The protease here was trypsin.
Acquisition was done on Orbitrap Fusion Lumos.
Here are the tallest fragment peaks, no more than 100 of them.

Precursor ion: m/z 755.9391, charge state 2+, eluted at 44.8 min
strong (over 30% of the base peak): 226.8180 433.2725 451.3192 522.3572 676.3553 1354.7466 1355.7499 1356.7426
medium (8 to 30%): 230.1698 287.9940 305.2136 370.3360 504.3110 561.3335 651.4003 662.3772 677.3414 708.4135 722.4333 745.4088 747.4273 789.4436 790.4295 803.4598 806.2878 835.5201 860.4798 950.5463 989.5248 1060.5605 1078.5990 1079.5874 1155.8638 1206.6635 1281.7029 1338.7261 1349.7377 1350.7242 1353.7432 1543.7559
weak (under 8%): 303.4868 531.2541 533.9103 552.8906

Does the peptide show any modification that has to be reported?
Yes. To be listed: a TMTpro tag on the N-terminus and a TMTpro tag on K8.

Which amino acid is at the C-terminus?
Lysine, symbol K.

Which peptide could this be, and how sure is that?
#1 [TMTpro]-QQDLAEAK[TMTpro] (99%)

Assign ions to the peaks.
y1 at 451.3192, b1 at 433.2725, b3 at 676.3553, y2 at 522.3572, b6 at 989.5248, b7 at 1060.5605, b5 at 860.4798, y5 at 835.5201, y7 at 1078.5990, prec-NH3 2+ at 747.4273, b4 at 789.4436, y3 at 651.4003, b2 at 561.3335, y4 at 722.4333, y6 at 950.5463, tag ion at 305.2136

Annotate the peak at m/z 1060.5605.
m/z 1060.5605 is b7: the first 7 residues (QQDLAEA), charge 1+.